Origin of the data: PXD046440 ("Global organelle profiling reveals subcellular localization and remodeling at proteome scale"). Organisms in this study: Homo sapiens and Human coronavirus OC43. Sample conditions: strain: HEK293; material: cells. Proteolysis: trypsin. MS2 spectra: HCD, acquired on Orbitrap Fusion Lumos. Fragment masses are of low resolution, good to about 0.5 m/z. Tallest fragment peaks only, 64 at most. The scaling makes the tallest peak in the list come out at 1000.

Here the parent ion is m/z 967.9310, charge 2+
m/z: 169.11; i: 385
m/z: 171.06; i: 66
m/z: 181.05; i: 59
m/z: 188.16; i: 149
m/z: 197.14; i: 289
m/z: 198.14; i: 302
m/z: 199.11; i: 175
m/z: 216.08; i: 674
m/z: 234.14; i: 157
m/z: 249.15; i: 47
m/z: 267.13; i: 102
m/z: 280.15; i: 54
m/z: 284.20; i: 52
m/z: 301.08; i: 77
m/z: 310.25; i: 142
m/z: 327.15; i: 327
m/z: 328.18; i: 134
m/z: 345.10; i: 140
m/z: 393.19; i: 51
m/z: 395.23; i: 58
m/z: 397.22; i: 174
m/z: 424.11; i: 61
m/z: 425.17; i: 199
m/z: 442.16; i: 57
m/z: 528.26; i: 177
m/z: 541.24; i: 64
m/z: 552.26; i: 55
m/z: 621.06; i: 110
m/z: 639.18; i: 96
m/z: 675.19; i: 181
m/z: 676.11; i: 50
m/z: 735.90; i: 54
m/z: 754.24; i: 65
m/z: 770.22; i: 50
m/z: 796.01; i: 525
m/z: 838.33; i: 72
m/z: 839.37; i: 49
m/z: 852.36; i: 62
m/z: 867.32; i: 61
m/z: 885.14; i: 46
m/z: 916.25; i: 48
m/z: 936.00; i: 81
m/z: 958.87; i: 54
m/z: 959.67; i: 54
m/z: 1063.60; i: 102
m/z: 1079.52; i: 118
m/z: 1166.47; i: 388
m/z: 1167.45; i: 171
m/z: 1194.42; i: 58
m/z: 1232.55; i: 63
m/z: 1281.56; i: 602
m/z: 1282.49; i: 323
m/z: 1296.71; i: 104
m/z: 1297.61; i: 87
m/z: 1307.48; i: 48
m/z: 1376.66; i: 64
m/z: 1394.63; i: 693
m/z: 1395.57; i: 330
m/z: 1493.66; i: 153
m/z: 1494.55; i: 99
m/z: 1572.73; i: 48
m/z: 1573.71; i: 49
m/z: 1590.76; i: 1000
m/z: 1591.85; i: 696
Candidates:
1) EHQEDPEM[Oxidation]LIDLMYR - weak, 60%
2) EHQEDPEMLIDLM[Oxidation]YR - very weak, 30%
These differ only in where the modification sits.
Neutral mass: 1933.847 Da
Peaks accounted for (top candidate):
m/z: 169.11; i: 385; ion: ?
m/z: 171.06; i: 66; ion: ?
m/z: 181.05; i: 59; ion: ?
m/z: 188.16; i: 149; ion: ?
m/z: 197.14; i: 289; ion: ?
m/z: 198.14; i: 302; ion: ?
m/z: 199.11; i: 175; ion: ?
m/z: 216.08; i: 674; ion: ?
m/z: 234.14; i: 157; ion: ?
m/z: 249.15; i: 47; ion: b2-H2O
m/z: 267.13; i: 102; ion: b2
m/z: 280.15; i: 54; ion: ?
m/z: 284.20; i: 52; ion: ?
m/z: 301.08; i: 77; ion: ?
m/z: 310.25; i: 142; ion: ?
m/z: 327.15; i: 327; ion: ?
m/z: 328.18; i: 134; ion: ?
m/z: 345.10; i: 140; ion: ?
m/z: 393.19; i: 51; ion: ?
m/z: 395.23; i: 58; ion: b3
m/z: 397.22; i: 174; ion: ?
m/z: 424.11; i: 61; ion: ?
m/z: 425.17; i: 199; ion: ?
m/z: 442.16; i: 57; ion: ?
m/z: 528.26; i: 177; ion: ?
m/z: 541.24; i: 64; ion: ?
m/z: 552.26; i: 55; ion: ?
m/z: 621.06; i: 110; ion: b5-H2O
m/z: 639.18; i: 96; ion: b5
m/z: 675.19; i: 181; ion: ?
m/z: 676.11; i: 50; ion: ?
m/z: 735.90; i: 54; ion: ?
m/z: 754.24; i: 65; ion: ?
m/z: 770.22; i: 50; ion: ?
m/z: 796.01; i: 525; ion: ?
m/z: 838.33; i: 72; ion: ?
m/z: 839.37; i: 49; ion: ?
m/z: 852.36; i: 62; ion: ?
m/z: 867.32; i: 61; ion: ?
m/z: 885.14; i: 46; ion: ?
m/z: 916.25; i: 48; ion: ?
m/z: 936.00; i: 81; ion: ?
m/z: 958.87; i: 54; ion: prec-H2O²⁺
m/z: 959.67; i: 54; ion: ?
m/z: 1063.60; i: 102; ion: ?
m/z: 1079.52; i: 118; ion: ?
m/z: 1166.47; i: 388; ion: ?
m/z: 1167.45; i: 171; ion: ?
m/z: 1194.42; i: 58; ion: ?
m/z: 1232.55; i: 63; ion: ?
m/z: 1281.56; i: 602; ion: ?
m/z: 1282.49; i: 323; ion: ?
m/z: 1296.71; i: 104; ion: y10
m/z: 1297.61; i: 87; ion: y10+i
m/z: 1307.48; i: 48; ion: ?
m/z: 1376.66; i: 64; ion: ?
m/z: 1394.63; i: 693; ion: y11-NH3
m/z: 1395.57; i: 330; ion: y11-NH3+i
m/z: 1493.66; i: 153; ion: ?
m/z: 1494.55; i: 99; ion: ?
m/z: 1572.73; i: 48; ion: ?
m/z: 1573.71; i: 49; ion: ?
m/z: 1590.76; i: 1000; ion: ?
m/z: 1591.85; i: 696; ion: ?